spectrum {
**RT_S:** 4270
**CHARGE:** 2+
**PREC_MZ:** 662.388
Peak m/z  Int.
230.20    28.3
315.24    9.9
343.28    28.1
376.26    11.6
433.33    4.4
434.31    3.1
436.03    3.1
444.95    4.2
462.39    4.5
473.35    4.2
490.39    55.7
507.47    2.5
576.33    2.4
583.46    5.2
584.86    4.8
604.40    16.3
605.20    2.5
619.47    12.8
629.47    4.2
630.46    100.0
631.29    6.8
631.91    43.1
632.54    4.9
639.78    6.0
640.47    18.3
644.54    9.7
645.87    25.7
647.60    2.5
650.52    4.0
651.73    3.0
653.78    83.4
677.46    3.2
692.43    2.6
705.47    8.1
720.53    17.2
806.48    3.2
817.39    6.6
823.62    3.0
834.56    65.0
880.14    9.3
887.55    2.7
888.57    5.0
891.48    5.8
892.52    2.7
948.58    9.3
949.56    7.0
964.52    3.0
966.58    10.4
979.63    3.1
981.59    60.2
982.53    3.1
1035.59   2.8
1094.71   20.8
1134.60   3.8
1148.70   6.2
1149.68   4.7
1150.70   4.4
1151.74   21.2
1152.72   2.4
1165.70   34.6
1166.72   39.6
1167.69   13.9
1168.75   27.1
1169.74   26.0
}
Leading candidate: [TMT6plex]-LFNTENK[TMT6plex]
Certainty: 98%
Could also be: none found
Modified residues: a TMT 6/10/11-plex tag on the N-terminus and a TMT 6/10/11-plex tag on K7; Formula: C54[13C]8H100N12[15N]2O17; Bond coverage: 5 of 6; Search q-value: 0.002; From protein: Isopentenyl-diphosphate Delta-isomerase 1 (IDI1, Q13907); Position in protein: 58-64; Precursor neutral mass: 1322.761 Da; Specificity: one end was not made by the enzyme; Residues the ladder does not order: E5-N6
Marked peaks:
376.26	y(1)
619.47	y(3)
720.53	y(4)
834.56	y(5)
981.59	y(6)
343.28	b(1)
604.40	b(3)
705.47	b(4)
948.58	b(6)
964.52	y(6)-NH3
315.24	a(1)
462.39	a(2)
677.46	a(4)
806.48	a(5)
490.39	y(2) or b(2)
653.78	parent-H2O++
949.56	b(6) M+1
982.53	y(6) M+1

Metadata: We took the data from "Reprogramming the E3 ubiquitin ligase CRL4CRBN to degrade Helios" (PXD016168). The sample was taken from Homo sapiens. The sample: run type: fraction series; strain: Jurkat; material: cells; health: T-cell acute lymphoblastic leukemia cell line; time: 4 hours; tmt channels: vehicle (DMSO) x3, ALV1 1 µM, ALV2 1 µM; fraction: 14. The protease here was trypsin. Instrument and fragmentation method: Orbitrap Fusion Lumos, CID. Fragments were measured at unit resolution, so match them within 0.5 m/z.